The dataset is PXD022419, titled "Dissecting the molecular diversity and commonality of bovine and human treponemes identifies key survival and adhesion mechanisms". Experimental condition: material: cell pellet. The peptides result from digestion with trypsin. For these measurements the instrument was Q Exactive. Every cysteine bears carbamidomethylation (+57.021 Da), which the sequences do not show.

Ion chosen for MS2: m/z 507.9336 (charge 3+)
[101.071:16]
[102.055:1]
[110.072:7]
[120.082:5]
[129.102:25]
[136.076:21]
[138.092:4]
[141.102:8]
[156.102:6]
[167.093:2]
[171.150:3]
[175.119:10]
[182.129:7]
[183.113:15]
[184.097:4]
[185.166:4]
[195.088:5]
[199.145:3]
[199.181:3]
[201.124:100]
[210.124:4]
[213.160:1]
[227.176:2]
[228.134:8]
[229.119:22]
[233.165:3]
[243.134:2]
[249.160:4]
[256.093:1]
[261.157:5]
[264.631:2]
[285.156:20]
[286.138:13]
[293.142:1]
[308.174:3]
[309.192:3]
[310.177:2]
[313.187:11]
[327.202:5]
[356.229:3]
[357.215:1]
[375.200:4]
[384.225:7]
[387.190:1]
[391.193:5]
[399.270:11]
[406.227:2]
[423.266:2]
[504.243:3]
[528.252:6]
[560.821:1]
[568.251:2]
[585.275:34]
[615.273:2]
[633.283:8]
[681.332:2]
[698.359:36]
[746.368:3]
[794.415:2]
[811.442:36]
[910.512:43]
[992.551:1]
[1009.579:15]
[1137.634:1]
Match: LGSELIYIEENGGK
Probability: 0.85
Close rivals: LSGELIYIEENGGK, probability 0.05
The order of two neighbouring residues is in doubt.
Modifications: none; Formula: C67H108N16O24; Explained intensity: 13%; Backbone bonds with an ion: 6 of 13; From protein: Ribulose-phosphate 3-epimerase (rpe, A0A0B7GT17); Protein positions: 19-32
Annotation (top candidate): 102.055 -> imm E, 129.102 -> y1-H2O, 136.076 -> imm Y, 261.157 -> y3, 375.200 -> y4, 387.190 -> b4, 504.243 -> y5, 615.273 -> y6-H2O, 633.283 -> y6, 746.368 -> y7
Another precursor seems to contribute: DLGVQVVILGHSER, 3+, precursor 507.95. Ions: 175.119 -> y1, 229.119 -> b2, 391.193 -> y3, 528.252 -> y4, 585.275 -> y5, 698.359 -> y6, 811.442 -> y7, 910.512 -> y8, 1009.579 -> y9, 1137.634 -> y10